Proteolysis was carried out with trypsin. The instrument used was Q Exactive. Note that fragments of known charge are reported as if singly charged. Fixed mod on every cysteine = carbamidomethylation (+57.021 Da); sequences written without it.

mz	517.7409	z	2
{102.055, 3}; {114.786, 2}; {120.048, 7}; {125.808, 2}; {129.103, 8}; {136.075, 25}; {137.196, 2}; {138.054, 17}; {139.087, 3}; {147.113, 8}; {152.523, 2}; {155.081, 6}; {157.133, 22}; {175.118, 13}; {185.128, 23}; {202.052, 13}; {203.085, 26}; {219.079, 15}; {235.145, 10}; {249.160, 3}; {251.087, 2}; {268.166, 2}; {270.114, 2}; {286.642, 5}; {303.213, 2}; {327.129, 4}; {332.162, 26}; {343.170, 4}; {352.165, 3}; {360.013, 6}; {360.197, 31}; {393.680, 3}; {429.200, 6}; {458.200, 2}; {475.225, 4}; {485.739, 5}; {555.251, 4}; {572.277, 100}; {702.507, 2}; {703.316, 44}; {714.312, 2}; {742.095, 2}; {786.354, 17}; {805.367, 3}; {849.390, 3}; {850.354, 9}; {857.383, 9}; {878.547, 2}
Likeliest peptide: IAM[Oxidation]MPDNAR
How sure: near certain, 99%
PTMs: oxidation on M3
Elemental formula: C41H71N13O14S2
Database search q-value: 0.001
Observed mass: 1033.467 Da
Annotation: 175.118: y1 | 360.197: y3 | 475.225: y4 | 572.277: y5 | 286.642: y5^2 | 703.316: y6 | 352.165: y6^2 | 850.354: y7 | 185.128: b2 | 332.162: b3 | 343.170: y3-NH3 | 458.200: y4-NH3 | 555.251: y5-NH3 | 786.354: y7-CH4SO | 268.166: b3-CH4SO | 157.133: a2 | 485.739: precursor-CH4SO^2 | 219.079: internal AM[Oxidation] | 327.129: internal PDN